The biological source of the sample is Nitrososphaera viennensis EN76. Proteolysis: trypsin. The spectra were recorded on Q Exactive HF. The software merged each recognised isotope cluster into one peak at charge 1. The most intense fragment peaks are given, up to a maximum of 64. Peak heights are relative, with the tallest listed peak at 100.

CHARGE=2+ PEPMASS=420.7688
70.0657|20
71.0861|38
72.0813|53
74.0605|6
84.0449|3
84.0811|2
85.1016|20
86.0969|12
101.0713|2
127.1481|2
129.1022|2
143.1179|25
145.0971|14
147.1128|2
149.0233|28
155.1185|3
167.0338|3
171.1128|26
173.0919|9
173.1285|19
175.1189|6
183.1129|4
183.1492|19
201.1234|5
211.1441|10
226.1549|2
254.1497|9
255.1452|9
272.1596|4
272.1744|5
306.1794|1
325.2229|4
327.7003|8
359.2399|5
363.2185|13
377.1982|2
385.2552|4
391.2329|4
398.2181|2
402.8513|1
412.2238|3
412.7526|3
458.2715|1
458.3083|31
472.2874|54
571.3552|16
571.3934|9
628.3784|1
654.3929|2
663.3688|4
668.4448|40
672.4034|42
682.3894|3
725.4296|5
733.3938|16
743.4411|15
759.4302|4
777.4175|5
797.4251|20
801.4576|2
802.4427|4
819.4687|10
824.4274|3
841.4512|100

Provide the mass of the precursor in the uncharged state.
839.523 Da, which is the difference m/z − 1.00728 multiplied by 2.

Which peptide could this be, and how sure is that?
1. TAPIVALR (confidence 0.99)

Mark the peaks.
70.0657 is imm P | 72.0813 is imm V | 74.0605 is a1 | 86.0969 is imm L/I | 145.0971 is a2 | 173.0919 is b2 | 175.1189 is y1 | 359.2399 is y3 | 458.3083 is y4 | 571.3934 is y5 | 668.4448 is y6

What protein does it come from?
ABC efflux transporter, FtsX-domain permease protein (NVIE_028560, A0A060HPR4), residues 407 to 414.

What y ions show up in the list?
y1, y3, y4, y5 and y6.

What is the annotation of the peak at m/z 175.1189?
The ion at m/z 175.1189 is y1, corresponding to the last residue (R), charge 1+.

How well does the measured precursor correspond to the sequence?
Calculation gives m/z 420.7687, hence an error of +0.2 ppm.